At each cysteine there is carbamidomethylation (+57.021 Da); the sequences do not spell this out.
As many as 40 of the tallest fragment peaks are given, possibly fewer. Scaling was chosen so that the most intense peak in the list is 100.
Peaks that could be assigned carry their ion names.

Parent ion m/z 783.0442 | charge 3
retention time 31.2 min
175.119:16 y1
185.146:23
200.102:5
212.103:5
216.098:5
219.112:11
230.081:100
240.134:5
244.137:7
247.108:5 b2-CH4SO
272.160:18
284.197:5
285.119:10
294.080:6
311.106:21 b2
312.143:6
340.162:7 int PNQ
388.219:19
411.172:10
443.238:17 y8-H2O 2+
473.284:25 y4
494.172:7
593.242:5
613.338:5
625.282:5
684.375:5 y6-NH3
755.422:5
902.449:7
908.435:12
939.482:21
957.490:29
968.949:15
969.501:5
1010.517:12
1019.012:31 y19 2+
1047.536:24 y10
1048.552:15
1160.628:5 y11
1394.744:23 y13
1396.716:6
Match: YM(+15.99)PNQAMTPHISGTTIDGQLR
Confidence: fairly confident, 90%
Modified residues: oxidation on M2
Precursor mass error: +0.5 ppm
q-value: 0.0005
Order taken from the database: Y1-M2, P3-T8, P9-H10, S12-D17, G18-L20

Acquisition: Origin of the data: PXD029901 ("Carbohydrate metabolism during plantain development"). The sample derives from Musa AAB Group. Sample details: material: fruit pulp; extract: phenol extraction, ammonium acetate precipitation, tryptic digest. Cleaved with trypsin. The measurements were made on Q Exactive.